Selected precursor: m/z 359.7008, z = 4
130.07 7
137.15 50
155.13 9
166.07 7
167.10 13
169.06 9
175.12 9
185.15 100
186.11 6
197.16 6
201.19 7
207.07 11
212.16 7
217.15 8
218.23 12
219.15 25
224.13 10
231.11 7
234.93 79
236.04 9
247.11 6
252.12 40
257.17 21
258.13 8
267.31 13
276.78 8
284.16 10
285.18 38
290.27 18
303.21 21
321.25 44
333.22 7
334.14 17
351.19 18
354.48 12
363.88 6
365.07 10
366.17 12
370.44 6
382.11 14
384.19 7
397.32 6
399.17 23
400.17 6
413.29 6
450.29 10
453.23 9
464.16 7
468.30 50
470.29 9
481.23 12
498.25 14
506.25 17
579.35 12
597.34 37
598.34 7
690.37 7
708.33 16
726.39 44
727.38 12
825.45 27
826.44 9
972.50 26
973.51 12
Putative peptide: LVNHFVEEFK(+8.01)R(+10.01)
Reliability: 99%
Calculated monoisotopic mass: 1434.7739 Da
Explained intensity: 47%
Cleavages seen: 7 of 10
Residues the ladder does not order: L1-H4
Fragment assignments: y1-H2O at 167.10; y1 at 185.15; y3++ at 234.93; y2-H2O at 303.21; y2 at 321.25; y5++ at 363.88; y6++ at 413.29; y3-H2O at 450.29; b4 at 464.16; y3 at 468.30; y4-H2O at 579.35; y4 at 597.34; y4 13C at 598.34; y5 at 726.39; y5 13C at 727.38; y6 at 825.45; y6 13C at 826.44; y7 at 972.50; y7 13C at 973.51

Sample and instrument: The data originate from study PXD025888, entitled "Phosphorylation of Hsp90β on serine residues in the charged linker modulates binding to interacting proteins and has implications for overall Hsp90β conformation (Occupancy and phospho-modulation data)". The material is from Homo sapiens. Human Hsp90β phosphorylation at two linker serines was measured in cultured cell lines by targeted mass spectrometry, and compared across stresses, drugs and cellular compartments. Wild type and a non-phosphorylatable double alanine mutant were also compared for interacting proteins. MS/MS acquired on Orbitrap Fusion. Fragment masses are of low resolution, good to about 0.5 m/z.